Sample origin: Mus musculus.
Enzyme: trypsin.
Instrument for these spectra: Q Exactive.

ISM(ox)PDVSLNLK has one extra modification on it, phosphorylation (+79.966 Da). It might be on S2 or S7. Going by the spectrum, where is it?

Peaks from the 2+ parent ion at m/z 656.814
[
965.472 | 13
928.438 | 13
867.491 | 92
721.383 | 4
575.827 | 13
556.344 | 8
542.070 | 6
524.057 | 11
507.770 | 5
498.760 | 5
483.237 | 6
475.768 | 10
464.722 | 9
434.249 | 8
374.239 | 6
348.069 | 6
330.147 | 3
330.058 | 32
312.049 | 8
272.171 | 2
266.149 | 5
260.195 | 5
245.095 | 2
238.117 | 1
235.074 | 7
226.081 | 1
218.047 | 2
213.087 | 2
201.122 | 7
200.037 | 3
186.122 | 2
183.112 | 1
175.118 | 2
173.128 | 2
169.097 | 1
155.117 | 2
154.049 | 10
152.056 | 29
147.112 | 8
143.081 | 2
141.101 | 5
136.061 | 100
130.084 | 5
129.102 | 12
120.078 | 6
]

The fragment evidence, b(2) at 201.122, y(8)²⁺ at 483.237 and y(8) at 965.472, agrees with S7 but not with S2. The peptide is ISM(ox)PDVS(ph)LNLK, with the modification on S7.

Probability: 99%
Fragment assignments:
mz,ion
147.11,y(1)
260.20,y(2)
374.24,y(3)
965.47,y(8)
483.24,y(8)²⁺
201.12,b(2)
129.10,y(1)-H2O
130.08,y(1)-NH3
556.34,y(5)-H3PO4
867.49,y(8)-H3PO4
434.25,y(8)-H3PO4²⁺
507.77,y(9)-H3PO4²⁺
183.11,b(2)-H2O
330.15,b(3)-H2O
173.13,a(2)